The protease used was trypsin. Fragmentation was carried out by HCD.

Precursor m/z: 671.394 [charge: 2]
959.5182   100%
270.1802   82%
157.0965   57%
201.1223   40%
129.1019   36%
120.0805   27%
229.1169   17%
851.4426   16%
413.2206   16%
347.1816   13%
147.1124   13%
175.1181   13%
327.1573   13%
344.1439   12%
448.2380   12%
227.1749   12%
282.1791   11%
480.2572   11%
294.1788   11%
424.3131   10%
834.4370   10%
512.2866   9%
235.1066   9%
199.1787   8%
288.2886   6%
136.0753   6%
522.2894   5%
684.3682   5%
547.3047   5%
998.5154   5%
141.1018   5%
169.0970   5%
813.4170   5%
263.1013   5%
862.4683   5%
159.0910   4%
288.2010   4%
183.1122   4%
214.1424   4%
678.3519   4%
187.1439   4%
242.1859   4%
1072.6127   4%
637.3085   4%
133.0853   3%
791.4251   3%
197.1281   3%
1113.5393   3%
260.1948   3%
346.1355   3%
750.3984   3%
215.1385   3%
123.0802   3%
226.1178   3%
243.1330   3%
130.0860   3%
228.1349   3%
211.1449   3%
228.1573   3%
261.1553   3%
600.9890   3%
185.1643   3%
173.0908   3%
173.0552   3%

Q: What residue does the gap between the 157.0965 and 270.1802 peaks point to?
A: A gap of 113.0837 fits leucine or isoleucine (L/I), residue mass 113.0841.

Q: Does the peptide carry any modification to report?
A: Yes. Modification list: carbamylation on the N-terminus.

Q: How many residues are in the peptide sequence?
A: The peptide is 12 residues long.

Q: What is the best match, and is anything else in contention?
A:
1. (carb)-ILIPALMVTAEK - 0.99

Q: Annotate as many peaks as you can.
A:
  129.10 a1
  130.09 y1-NH3
  141.10 int(PA-CO)
  147.11 y1
  157.10 b1
  169.10 int(PA)
  173.09 int(TA)
  183.11 int(VT-H2O)
  199.18 int(LI-CO)
  201.12 int(VT)
  211.14 int(IP)
  227.17 int(LI)
  242.19 a2
  270.18 b2
  282.18 int(IPA)
  413.22 int(PALM)
  448.24 y4
  480.26 y9²⁺
  512.29 int(PALMV)
  547.30 y5
  678.35 y6
  791.43 y7
  862.47 y8
  959.52 y9
  1072.61 y10

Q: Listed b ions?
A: b1 and b2.

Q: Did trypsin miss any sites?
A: Missed cleavages: none.